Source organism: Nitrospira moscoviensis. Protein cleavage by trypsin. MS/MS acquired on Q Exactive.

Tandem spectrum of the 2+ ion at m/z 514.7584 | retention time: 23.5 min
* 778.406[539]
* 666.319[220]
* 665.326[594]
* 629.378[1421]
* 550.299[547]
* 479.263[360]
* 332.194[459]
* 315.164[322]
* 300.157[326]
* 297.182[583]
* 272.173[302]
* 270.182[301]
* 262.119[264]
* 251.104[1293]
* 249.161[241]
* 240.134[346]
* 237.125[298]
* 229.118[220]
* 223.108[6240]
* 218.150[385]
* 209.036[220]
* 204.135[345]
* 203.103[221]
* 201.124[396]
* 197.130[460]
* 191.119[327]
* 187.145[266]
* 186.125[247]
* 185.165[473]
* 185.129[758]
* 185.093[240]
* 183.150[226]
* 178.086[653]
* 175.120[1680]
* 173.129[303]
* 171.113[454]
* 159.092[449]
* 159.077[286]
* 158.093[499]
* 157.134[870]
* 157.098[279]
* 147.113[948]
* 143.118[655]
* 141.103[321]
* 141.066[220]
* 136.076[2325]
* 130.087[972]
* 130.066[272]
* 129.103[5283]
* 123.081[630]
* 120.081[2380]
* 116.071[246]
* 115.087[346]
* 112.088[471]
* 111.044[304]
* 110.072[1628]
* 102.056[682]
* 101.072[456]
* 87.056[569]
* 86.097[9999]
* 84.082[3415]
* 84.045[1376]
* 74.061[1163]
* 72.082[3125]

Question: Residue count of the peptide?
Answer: 9 amino acid residues.

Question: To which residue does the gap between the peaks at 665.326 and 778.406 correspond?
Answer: They sit 113.080 apart, and that matches leucine or isoleucine (L/I) (residue mass 113.084).

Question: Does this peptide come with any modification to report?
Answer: No, there is none to report.

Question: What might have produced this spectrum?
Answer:
#1 SYLDAFNAK (very high)

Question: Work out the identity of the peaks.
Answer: imm K-NH3 84.082, imm L/I 86.097, imm N 87.056, imm F 120.081, y1-H2O 129.103, y1-NH3 130.087, imm Y 136.076, y1 147.113, y2-NH3 201.124, y2 218.150, a2 223.108, int. LD 229.118, y4 2+ 240.134, b2 251.104, int. FN 262.119, int. LDA 300.157, y3-NH3 315.164, y3 332.194, y4 479.263, y5 550.299, y6 665.326, y7 778.406

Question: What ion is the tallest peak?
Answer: Peak m/z 86.097 -> imm L/I: the immonium ion of leucine or isoleucine.